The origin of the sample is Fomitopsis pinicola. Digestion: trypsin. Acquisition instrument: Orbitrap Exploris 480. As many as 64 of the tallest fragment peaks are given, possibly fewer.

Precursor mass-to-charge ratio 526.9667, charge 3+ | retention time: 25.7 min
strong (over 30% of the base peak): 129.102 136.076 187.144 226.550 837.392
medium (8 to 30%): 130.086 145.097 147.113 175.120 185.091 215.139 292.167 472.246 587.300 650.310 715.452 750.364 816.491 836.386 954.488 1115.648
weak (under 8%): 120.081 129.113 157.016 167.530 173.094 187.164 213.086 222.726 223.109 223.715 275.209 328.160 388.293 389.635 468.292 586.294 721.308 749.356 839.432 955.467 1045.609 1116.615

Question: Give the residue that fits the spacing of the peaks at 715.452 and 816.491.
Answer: The difference is 101.039, which corresponds to threonine (T), residue mass 101.048.

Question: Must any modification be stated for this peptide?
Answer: No modification to report.

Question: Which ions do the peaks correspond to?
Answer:
y1 +K 147.113
y2 +K 275.209
y3 +I 388.293
y6 +NNV 715.452
y7 +T 816.491
y10 +ADI 1115.648
b2 +YK 292.167
b6 650.310
y1-H2O 129.102
y1-NH3 130.086
b11-H2O^2+ 587.300
immonium Y 136.076

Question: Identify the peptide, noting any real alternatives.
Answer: YKTAADITNNVIKK (prob. 99%)

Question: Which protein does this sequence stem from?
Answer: Peptidase M24 domain-containing protein (FOMPIDRAFT_1023315, S8FTC9, Fomitopsis schrenkii), residues 23 to 36.

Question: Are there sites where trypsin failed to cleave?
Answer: Uncut after K2 and K13; total 2.

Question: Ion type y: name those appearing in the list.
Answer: y1, y2, y3, y6, y7 and y10.